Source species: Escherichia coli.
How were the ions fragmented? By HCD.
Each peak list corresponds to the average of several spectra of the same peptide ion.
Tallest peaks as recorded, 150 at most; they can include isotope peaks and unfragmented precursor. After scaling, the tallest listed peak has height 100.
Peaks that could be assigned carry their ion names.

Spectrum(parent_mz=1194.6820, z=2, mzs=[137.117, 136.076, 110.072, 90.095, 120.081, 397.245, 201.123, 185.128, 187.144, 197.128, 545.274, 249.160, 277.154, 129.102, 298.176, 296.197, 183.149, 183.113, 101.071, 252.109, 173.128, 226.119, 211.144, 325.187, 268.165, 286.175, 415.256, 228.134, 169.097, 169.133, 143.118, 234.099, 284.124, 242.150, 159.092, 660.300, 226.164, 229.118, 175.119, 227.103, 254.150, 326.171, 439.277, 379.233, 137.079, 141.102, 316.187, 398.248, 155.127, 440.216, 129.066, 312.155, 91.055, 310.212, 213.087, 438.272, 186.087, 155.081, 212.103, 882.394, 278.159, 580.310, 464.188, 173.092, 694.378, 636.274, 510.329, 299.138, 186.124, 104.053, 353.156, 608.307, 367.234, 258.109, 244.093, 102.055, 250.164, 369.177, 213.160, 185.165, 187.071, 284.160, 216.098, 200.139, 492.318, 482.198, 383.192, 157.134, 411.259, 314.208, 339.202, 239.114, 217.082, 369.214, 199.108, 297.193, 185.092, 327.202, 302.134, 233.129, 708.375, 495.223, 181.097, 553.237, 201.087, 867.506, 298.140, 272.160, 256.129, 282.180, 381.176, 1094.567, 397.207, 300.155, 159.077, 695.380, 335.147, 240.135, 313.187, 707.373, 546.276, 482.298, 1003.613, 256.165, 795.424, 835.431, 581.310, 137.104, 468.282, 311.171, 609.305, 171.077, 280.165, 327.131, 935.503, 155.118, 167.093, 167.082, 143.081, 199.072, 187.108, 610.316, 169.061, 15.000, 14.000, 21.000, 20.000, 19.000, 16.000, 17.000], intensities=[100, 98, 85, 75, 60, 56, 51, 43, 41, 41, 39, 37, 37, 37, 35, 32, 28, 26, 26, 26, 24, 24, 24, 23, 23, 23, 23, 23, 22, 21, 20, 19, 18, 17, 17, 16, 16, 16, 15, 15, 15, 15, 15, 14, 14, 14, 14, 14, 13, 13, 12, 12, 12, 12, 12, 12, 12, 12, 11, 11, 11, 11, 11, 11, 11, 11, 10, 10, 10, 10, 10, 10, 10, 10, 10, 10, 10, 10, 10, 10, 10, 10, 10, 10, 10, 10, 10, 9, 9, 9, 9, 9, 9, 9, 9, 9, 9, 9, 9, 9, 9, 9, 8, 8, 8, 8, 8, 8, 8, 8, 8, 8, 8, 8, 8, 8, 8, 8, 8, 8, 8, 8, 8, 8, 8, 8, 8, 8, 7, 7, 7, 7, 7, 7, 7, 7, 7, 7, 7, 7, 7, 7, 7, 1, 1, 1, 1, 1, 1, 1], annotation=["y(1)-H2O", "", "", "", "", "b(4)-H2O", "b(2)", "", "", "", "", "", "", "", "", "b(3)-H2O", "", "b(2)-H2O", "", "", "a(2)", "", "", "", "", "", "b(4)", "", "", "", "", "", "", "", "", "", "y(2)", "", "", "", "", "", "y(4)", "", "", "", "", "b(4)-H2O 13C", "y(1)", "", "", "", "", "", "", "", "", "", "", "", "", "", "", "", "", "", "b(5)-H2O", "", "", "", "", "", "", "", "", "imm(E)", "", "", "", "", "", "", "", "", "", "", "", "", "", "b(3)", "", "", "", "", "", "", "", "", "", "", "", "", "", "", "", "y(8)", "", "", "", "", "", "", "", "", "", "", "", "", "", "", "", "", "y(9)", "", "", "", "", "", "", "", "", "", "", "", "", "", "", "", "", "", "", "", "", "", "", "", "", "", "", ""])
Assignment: VTITIAADSIETAVK(+8.01)SELVNVAK(+8.01)
Confidence: probable, 90%
Modifications: a heavy SILAC label on K15 and a heavy SILAC label on K23
Theoretical neutral mass: 2387.3494 Da
Explained intensity: 18%
Cleavages seen: 8 of 22
Species: Escherichia coli
Order taken from the database: V1-T2, I5-V14, S16-V19, N20-V21